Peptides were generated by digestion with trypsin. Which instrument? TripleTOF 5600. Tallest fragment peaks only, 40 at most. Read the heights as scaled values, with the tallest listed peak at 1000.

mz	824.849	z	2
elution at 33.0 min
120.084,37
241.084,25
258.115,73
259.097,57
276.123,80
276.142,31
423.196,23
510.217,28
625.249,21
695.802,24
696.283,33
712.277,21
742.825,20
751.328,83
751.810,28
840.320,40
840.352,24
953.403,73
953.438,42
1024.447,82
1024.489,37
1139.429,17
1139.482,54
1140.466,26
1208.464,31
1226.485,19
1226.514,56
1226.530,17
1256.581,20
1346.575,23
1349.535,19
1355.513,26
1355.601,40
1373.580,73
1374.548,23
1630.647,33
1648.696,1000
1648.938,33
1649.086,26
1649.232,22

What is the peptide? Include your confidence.
GELDC[+57.0215]HQLADSFQE (99%)

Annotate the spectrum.
- y2-NH3, 259.097
- y2, 276.123
- y4, 510.217
- y5, 625.249
- y6, 696.283
- b6, 712.277
- b13 2+, 751.328
- b7, 840.320
- b8, 953.403
- b9, 1024.447
- b10, 1139.482
- b11, 1226.514
- y11, 1349.535
- b12, 1373.580
- precursor, 1648.696

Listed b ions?
b6, b7, b8, b9, b10, b11, b12 and b13.

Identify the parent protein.
Insulin-like growth factor-binding protein 4 (Igfbp4, P47879), residues 241 to 254.

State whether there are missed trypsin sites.
No site was missed.

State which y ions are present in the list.
y2, y4, y5, y6 and y11.